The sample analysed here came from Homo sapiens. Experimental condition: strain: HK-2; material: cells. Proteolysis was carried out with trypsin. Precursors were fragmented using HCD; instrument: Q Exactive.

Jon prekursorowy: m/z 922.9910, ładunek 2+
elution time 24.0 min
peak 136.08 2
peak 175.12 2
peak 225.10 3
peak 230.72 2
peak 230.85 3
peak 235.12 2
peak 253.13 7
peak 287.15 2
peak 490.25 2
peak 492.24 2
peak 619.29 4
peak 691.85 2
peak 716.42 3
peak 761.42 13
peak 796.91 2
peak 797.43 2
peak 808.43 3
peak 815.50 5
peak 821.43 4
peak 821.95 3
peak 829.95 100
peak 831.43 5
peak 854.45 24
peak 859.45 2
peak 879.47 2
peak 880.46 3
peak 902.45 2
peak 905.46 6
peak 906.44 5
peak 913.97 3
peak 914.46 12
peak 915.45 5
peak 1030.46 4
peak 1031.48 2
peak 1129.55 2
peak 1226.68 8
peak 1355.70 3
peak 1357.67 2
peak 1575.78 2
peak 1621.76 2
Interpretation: ADFREPNAEVPRPIPH [0.90]
Modifications: none
Chemical formula: C82H125N25O24
Monoisotopic mass: 1843.9329 Da
Error: +18.7 ppm
Share of listed intensity explained: 62%
Bonds covered: 7 of 15
From protein: OCIA domain-containing protein 1 (OCIAD1, Q9NX40)
Species: Homo sapiens
Observed mass: 1843.967 Da
Termini: one end was not made by the enzyme
Order not shown by the fragments: A1-D2, F3-R4, P6-E9, P11-R12, P13-I14, P15-H16
Peak labels: 253.13 y2 | 490.25 b4 | 619.29 b5 | 691.85 b12(2+) | 716.42 y6 | 796.91 b14(2+) | 815.50 y7 | 821.43 y14-NH3(2+) | 829.95 y14(2+) | 913.97 precursor-H2O(2+) | 914.46 precursor-NH3(2+) | 1030.46 b9 | 1129.55 b10 | 1226.68 y11 | 1355.70 y12 | 1575.78 b14-NH3